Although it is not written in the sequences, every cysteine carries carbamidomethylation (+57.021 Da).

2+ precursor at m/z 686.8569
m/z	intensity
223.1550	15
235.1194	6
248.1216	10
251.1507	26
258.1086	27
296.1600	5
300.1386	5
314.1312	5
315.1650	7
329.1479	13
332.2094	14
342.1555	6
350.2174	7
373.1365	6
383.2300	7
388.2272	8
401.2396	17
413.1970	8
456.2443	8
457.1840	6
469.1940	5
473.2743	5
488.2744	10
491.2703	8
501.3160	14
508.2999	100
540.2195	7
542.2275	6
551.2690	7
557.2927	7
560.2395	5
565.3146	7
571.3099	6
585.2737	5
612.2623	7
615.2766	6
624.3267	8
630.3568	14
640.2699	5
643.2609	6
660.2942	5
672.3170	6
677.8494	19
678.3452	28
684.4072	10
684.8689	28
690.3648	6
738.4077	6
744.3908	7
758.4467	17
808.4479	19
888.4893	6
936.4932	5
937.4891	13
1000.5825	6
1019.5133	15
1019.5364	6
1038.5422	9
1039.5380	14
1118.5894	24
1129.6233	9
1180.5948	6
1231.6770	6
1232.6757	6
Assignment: QDELEKELAAAR (confident)
PTMs: none
Formula: C57H97N17O22
Monoisotopic mass: 1371.6994 Da
Explained intensity: 19%
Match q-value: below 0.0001
Residues the ladder does not order: Q1-D2, L4-E5, A9-R12
Assignments: 373.14 b_3 | 388.23 y_4 | 469.19 b_4-NH3 | 501.32 y_5 | 565.31 y_10++ | 630.36 y_6 | 677.85 precursor-H2O++ | 678.35 precursor-NH3++ | 758.45 y_7 | 1000.58 y_9 | 1129.62 y_10 | 1180.59 b_11-H2O

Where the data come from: The sample was prepared from Arabidopsis thaliana. Experimental condition: extract: IgG bead affinity purification, in-gel tryptic digest. The enzyme used for digestion was trypsin. Acquisition instrument: maXis.